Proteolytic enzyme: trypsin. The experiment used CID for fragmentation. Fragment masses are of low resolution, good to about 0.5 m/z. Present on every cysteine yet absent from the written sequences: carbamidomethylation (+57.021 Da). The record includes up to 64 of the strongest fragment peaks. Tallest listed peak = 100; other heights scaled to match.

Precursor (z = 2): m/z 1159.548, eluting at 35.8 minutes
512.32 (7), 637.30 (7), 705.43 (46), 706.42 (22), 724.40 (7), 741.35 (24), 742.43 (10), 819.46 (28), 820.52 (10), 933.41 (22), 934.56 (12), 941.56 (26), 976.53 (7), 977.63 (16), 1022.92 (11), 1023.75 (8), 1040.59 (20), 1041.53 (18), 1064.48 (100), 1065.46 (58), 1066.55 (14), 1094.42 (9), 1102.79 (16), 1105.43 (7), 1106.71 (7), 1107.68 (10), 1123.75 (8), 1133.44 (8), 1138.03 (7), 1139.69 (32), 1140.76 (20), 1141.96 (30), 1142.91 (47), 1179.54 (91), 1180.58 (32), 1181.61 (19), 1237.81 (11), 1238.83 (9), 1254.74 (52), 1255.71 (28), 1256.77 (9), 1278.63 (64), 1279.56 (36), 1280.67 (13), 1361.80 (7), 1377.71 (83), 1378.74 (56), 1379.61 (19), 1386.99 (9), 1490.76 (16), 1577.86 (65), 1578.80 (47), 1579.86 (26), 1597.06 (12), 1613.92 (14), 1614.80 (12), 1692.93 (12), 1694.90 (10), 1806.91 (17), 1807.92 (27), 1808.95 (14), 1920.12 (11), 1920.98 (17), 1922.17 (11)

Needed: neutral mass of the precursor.
(m/z − 1.00728) × 2 = 2317.081 Da.

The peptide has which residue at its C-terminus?
The residue is arginine (R).

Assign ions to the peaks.
512.32 = b5, 705.43 = y6, 706.42 = y6 iso1, 724.40 = b7-NH3, 741.35 = b7, 742.43 = b7 iso1, 819.46 = y7, 820.52 = y7 iso1, 933.41 = y8, 934.56 = y8 iso1, 941.56 = b9, 1040.59 = b10, 1064.48 = y9, 1065.46 = y9 iso1, 1102.79 = y20++, 1139.69 = b11, 1140.76 = b11 iso1, 1179.54 = y10, 1180.58 = y10 iso1, 1254.74 = b12, 1255.71 = b12 iso1, 1278.63 = y11, 1279.56 = y11 iso1, 1377.71 = y12, 1378.74 = y12 iso1, 1490.76 = y13, 1577.86 = y14, 1578.80 = y14 iso1, 1613.92 = b15, 1614.80 = b15 iso1, 1692.93 = b16-H2O or y15, 1806.91 = y16

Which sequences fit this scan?
NKGVLNDSIVVDMNNPTCGDR (confidence 99%)

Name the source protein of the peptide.
Zinc-dependent sulfurtransferase SufU (sufU, O32163), residues 24 to 44.